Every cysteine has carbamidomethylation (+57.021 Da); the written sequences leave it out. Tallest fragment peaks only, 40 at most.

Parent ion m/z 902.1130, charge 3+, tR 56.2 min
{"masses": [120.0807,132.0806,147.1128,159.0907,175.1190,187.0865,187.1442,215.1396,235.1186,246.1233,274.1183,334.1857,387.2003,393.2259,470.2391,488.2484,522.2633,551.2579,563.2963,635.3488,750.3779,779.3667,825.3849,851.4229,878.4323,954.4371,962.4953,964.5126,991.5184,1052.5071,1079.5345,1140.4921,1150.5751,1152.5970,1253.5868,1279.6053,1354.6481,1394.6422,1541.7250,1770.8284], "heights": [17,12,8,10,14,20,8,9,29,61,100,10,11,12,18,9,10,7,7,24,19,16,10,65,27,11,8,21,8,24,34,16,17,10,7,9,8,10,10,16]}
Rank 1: SWITIPHVTQFDEADITDLEAFR
Match confidence: confident
PTMs: none; Calculated monoisotopic mass: 2703.3180 Da; Error: -0.3 ppm; Matched intensity: 77%; Backbone bonds with an ion: 17 of 22; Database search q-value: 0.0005; Source protein: Acetyltransferase component of pyruvate dehydrogenase complex (aceF, Q5ZVD7); Measured neutral mass: 2703.317 Da; Order not shown by the fragments: S1-W2, P6-V8, T9-Q10, A21-F22
Peaks accounted for:
b2+: 274.1183
y7+: 851.4229
a2+: 246.1233
y9+: 1079.5345
internal PH: 235.1186
y18++: 1052.5071
y5+: 635.3488
y8+: 964.5126
y6+: 750.3779
b4-H2O+: 470.2391
immonium F: 120.0807
y10+: 1150.5751
y15+: 1770.8284
y1+: 175.1190
y3+: 393.2259
b3+: 387.2003
immonium W: 159.0907
y12+: 1394.6422
y4+: 522.2633
internal PHV: 334.1857
y13+: 1541.7250
b4+: 488.2484
internal IT: 215.1396
y11+: 1279.6053
internal IT-CO: 187.1442
internal PHVTQ: 563.2963

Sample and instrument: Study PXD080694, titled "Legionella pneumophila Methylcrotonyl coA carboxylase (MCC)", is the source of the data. Species in the dataset: Legionella pneumophila subsp. pneumophila and Legionella pneumophila subsp. pneumophila str. Philadelphia 1. Endogenous methylcrotonyl-CoA carboxylase from Legionella pneumophila was purified by affinity chromatography and resolved by SDS-PAGE. Excised gel bands were analysed by mass spectrometry to confirm the protein components identified in the cryo-EM structure. Sample details: strain: Philadelphia 1 (ATCC 33152); extract: StrepXT affinity purification, SDS-PAGE gel band. Protease used: trypsin. Spectra were acquired on Orbitrap Exploris 240.